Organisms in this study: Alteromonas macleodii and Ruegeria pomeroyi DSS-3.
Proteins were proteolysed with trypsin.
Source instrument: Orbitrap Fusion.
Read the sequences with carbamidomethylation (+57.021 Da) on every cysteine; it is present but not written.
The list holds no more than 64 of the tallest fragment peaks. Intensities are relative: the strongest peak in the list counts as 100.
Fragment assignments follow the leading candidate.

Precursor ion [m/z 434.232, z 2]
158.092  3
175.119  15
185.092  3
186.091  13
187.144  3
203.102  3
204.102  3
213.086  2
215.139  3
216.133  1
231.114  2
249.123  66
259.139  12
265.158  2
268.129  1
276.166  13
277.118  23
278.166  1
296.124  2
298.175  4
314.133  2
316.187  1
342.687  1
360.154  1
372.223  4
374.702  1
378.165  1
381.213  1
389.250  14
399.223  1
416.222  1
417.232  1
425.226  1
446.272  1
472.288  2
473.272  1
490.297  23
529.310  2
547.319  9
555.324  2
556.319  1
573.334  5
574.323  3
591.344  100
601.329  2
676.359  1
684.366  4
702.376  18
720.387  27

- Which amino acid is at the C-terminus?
  Arginine, R.

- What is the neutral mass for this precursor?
  The value is 866.449 Da, the product of (m/z − 1.00728) and 2.

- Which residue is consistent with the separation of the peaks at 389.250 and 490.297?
  Spacing 101.047 -> threonine (T), residue mass 101.048.

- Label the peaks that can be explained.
  y1-NH3 at 158.09, y1 at 175.12, internal TT-H2O at 185.09, internal TI-CO at 187.14, internal TT at 203.10, internal TI at 215.14, a2 at 249.12, y2-NH3 at 259.14, y2 at 276.17, b2 at 277.12, internal TTI-H2O at 298.18, internal TTI at 316.19, b3-H2O at 360.15, y3-NH3 at 372.22, b3 at 378.17, y3 at 389.25, internal TTIT at 417.23, parent-H2O²⁺ at 425.23, y4-H2O at 472.29, y4-NH3 at 473.27, y4 at 490.30, y5-H2O at 573.33, y5-NH3 at 574.32, y5 at 591.34, y6-H2O at 702.38, y6 at 720.39

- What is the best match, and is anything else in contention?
  - FETTITR (prob. 0.99)

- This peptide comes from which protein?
  Citrate synthase (gltA, Q5LRH1, Ruegeria pomeroyi), residues 106 to 112.

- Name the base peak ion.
  m/z 591.344 is due to y5, that is, the last 5 residues (TTITR), charge 1+.

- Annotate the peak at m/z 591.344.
  That's y5 at m/z 591.344, in other words the last 5 residues (TTITR), charge 1+.